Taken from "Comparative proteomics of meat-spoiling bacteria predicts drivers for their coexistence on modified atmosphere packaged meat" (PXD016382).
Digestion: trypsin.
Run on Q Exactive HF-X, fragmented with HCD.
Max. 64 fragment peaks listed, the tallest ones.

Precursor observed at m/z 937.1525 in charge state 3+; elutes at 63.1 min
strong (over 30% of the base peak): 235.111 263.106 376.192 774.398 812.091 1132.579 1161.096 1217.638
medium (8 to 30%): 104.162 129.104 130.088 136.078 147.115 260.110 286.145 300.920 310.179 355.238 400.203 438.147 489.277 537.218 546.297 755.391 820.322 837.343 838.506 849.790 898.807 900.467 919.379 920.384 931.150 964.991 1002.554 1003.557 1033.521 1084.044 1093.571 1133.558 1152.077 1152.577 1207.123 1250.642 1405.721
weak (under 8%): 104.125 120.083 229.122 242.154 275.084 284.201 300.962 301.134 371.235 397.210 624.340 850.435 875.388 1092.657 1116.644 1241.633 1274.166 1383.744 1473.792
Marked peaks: 147.115 y1 | 310.179 y2 | 397.210 y3 | 624.340 y5 | 900.467 y15^2+ | 964.991 y16^2+ | 1033.521 y17^2+ | 1084.044 y18^2+ | 1132.579 y19^2+ | 1161.096 y20^2+ | 1217.638 y21^2+ | 812.091 y21^3+ | 1274.166 y22^2+ | 898.807 y23^3+ | 263.106 b2 | 376.192 b3 | 489.277 b4 | 546.297 b5 | 1093.571 b19^2+ | 1207.123 b21^2+ | 1250.642 b22^2+ | 129.104 y1-H2O | 130.088 y1-NH3 | 1152.077 y20-H2O^2+ | 1152.577 y20-NH3^2+ | 1241.633 b22-H2O^2+ | 235.111 a2 | 931.150 precursor-H2O^3+ | 284.201 LLG internal | 120.083 immonium F | 136.078 immonium Y
Best hit: DFLLGPTHEEAFTTLIRDEINSYK (prob. 99%)
Elemental formula: C127H193N31O41 | Calculated monoisotopic mass: 2808.3970 Da | Mass error: +13.7 ppm | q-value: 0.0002 | Neutral mass: 2808.436 Da | Stretches of unproven order: E10-E19, I20-N21